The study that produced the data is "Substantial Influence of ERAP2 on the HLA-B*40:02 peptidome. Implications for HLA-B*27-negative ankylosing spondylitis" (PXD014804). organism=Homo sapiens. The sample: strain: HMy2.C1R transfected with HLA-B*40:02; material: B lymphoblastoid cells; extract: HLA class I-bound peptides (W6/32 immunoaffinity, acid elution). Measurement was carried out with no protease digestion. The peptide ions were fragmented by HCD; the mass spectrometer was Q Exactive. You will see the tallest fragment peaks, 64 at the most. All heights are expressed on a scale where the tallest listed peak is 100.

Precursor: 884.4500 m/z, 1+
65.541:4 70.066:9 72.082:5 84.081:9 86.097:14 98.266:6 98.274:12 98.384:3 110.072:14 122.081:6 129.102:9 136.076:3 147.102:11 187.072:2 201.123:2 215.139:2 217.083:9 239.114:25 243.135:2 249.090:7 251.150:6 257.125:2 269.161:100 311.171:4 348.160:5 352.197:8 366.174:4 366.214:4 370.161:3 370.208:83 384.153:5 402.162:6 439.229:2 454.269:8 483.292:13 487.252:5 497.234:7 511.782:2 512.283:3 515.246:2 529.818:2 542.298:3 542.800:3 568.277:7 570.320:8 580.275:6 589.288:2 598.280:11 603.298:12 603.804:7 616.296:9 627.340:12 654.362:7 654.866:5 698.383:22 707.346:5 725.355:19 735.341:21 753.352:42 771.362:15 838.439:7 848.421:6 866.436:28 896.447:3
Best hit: GEAGSITHL (99%)
Modified residues: none; Mass error: +3.1 ppm; Explained intensity: 68%; Cleavages seen: 7 of 8; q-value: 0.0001; Species: Homo sapiens; Measured neutral mass: 883.443 Da
Assignments: imm. L/I at 86.097 | imm. H at 110.072 | b2+ at 187.072 | internal-SI at 201.123 | internal-IT at 215.139 | internal-TH at 239.114 | y2-H2O+ at 251.150 | y2+ at 269.161 | y3-H2O+ at 352.197 | y3+ at 370.208 | b5-H2O+ at 384.153 | b5+ at 402.162 | internal-SITH at 439.229 | y4+ at 483.292 | a6+ at 487.252 | b6-H2O+ at 497.234 | b6+ at 515.246 | y5+ at 570.320 | b7-H2O+ at 598.280 | b7+ at 616.296 | y6+ at 627.340 | y7+ at 698.383 | a8+ at 725.355 | b8-H2O+ at 735.341 | b8+ at 753.352 | p-H2O+ at 866.436